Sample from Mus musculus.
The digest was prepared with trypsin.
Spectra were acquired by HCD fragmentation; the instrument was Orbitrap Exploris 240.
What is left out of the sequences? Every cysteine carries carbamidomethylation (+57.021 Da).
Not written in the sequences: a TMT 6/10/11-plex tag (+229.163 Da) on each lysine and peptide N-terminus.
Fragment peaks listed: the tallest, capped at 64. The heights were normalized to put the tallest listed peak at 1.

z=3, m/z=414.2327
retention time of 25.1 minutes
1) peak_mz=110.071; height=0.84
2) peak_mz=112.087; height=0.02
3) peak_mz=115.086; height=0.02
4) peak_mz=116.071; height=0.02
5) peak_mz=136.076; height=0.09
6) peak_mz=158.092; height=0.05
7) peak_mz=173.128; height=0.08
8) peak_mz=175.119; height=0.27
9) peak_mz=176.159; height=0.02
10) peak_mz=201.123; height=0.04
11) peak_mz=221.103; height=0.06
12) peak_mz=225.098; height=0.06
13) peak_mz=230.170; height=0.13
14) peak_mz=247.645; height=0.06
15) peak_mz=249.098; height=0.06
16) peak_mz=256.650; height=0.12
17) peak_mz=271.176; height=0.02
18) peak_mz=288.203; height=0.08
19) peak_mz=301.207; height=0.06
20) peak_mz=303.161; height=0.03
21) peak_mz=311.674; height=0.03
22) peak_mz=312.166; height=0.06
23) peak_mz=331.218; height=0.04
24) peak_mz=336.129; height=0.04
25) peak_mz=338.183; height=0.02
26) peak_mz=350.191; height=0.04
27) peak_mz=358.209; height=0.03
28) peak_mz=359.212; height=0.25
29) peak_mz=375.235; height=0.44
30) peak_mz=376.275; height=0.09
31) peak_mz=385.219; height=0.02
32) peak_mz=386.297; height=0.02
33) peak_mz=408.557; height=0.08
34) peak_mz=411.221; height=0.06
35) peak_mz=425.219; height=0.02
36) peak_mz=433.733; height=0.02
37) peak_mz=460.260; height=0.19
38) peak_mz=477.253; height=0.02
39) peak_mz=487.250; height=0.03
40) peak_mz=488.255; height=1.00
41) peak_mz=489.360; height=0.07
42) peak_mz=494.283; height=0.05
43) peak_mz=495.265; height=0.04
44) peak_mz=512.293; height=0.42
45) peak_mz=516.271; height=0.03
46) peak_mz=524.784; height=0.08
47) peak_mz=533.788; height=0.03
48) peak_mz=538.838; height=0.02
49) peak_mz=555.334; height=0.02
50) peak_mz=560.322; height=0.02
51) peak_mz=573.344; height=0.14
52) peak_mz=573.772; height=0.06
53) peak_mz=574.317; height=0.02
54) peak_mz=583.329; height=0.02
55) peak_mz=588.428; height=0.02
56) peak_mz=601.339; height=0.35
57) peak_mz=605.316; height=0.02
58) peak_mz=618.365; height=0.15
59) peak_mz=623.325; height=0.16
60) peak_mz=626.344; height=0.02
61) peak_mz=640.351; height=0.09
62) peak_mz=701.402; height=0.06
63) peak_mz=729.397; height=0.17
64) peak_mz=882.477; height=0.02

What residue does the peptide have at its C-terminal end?
Arginine [R].

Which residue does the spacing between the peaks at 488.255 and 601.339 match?
The match is leucine or isoleucine (L/I): gap 113.084, residue mass 113.084.

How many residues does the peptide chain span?
8 residues.

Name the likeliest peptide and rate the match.
1) EELQHSLR - 99%

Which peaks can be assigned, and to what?
175.119 y1 +R; 288.203 y2 +L; 375.235 y3 +S; 512.293 y4 +H; 256.650 y4(2+); 640.351 y5 +Q; 882.477 y7 +EL; 359.212 b1 +E; 488.255 b2 +E; 601.339 b3 +L; 729.397 b4 +Q; 433.733 b5(2+) +H; 533.788 b7(2+) +SL; 158.092 y1-NH3; 271.176 y2-NH3; 358.209 y3-NH3; 494.283 y4-H2O; 495.265 y4-NH3; 247.645 y4-H2O(2+); 623.325 y5-NH3; 311.674 y5-H2O(2+); 312.166 y5-NH3(2+); 583.329 b3-H2O; 425.219 b5-NH3(2+); 524.784 b7-H2O(2+); 331.218 a1; 460.260 a2; 573.344 a3; 701.402 a4; 408.557 prec-NH3(3+); 173.128 SL-CO internal; 201.123 SL internal; 225.098 HS internal; 338.183 HSL internal; 110.071 Imm-H; 112.087 Imm-R-NH3; 230.170 intact tag

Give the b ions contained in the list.
b1, b2, b3, b4, b5 and b7.